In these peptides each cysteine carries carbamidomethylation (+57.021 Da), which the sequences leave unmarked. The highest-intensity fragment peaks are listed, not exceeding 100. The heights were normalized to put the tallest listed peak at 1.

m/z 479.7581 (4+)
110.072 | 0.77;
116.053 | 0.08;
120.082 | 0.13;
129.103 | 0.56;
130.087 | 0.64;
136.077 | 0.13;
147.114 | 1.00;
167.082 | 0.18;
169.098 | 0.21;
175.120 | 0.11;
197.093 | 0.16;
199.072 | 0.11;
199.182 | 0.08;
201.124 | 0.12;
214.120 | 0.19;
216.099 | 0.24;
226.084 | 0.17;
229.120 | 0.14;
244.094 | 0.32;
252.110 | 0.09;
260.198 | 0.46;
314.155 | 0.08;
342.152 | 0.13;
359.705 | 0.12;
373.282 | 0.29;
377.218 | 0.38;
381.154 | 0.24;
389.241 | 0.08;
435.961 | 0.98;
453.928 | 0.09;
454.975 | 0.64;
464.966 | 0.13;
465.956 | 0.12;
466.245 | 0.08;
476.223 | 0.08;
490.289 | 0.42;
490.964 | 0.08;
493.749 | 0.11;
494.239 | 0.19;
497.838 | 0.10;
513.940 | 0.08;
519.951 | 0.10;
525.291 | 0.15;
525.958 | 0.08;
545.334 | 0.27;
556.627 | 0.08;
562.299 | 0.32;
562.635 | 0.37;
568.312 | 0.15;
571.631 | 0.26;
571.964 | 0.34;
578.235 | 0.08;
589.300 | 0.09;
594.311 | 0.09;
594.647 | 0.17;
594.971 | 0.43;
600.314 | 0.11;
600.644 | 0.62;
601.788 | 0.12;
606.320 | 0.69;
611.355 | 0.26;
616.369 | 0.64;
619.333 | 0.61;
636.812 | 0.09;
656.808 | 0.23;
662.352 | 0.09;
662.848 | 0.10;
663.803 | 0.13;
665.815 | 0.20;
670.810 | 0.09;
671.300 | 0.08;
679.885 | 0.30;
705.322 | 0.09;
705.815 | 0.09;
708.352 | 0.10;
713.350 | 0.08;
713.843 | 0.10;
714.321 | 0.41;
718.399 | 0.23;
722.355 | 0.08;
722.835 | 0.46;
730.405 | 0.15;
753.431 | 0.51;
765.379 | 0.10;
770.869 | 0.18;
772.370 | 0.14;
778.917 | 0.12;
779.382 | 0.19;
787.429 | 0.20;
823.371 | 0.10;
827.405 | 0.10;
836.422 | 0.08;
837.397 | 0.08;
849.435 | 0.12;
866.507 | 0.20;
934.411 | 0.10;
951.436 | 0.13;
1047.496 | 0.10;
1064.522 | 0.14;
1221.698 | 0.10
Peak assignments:
| m/z | ion |
|---|---|
| 147.11 | y1 +K |
| 260.20 | y2 +L |
| 373.28 | y3 +I |
| 545.33 | y5 +GD |
| 616.37 | y6 +A |
| 753.43 | y7 +H |
| 377.22 | y7++ |
| 866.51 | y8 +I |
| 1221.70 | y11 +NLQ |
| 611.36 | y11++ |
| 679.89 | y12++ +H |
| 730.41 | y13++ +T |
| 787.43 | y14++ +N |
| 525.29 | y14+++ |
| 606.32 | y16+++ +NE |
| 214.12 | b2 +VN |
| 772.37 | b14++ |
| 129.10 | y1-H2O |
| 130.09 | y1-NH3 |
| 778.92 | y14-NH3++ |
| 197.09 | b2-NH3 |
| 244.09 | int AGD |
| 381.15 | int HAGD |
| 466.25 | int THNL |
| 110.07 | imm. H |
Matches: {"VNENTHNLQIHAGDILK": "99%"}
Modified residues: none
Chemical formula: C82H134N26O27
Theoretical neutral mass: 1914.9912 Da
Mass error: +6.3 ppm
Species: Homo sapiens
Observed mass: 1915.003 Da

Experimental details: The origin of the sample is Homo sapiens. The peptides come from proteins digested with trypsin. Fragment ions were generated by HCD.